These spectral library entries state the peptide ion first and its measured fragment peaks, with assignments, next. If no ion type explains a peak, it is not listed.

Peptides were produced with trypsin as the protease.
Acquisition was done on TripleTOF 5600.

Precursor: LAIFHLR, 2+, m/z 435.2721
- 185.129=333 <b2+>
- 288.206=224 <y2+>
- 408.238=333 <y3-NH3+>
- 425.261=555 <y3+>
- 572.334=999 <y4+>
- 685.421=557 <y5+>
Est. probability: 99%

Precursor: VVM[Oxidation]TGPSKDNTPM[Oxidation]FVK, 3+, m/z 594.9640
- 129.102=237 <y1-H2O+>
- 147.110=122 <y1+>
- 171.147=403 <a2+>
- 199.142=228 <b2+>
- 245.096=140 <int PM[Oxidation]>
- 246.180=105 <y2+>
- 346.184=141 <b3+>
- 393.244=114 <y3+>
- 476.281=86 <y4-CH4SO+>
- 491.233=104 <int PM[Oxidation]FV>
- 504.244=140 <b5+>
- 573.333=131 <y5-CH4SO+>
- 589.295=184 <prec-NH3+++>
- 637.345=387 <y5+>
- 842.409=158 <y15++>
- 852.420=119 <y7+>
- 903.453=114 <y8-CH4SO+>
- 1279.659=79 <y11+>
- 1336.655=543 <y12+>
- 1373.698=224 <y13-CH4SO+>
- 1419.707=119 <y13-H2O+>
- 1437.697=673 <y13+>
- 1566.724=237 <y14-H2O+>
- 1584.721=999 <y14+>
Est. probability: 99%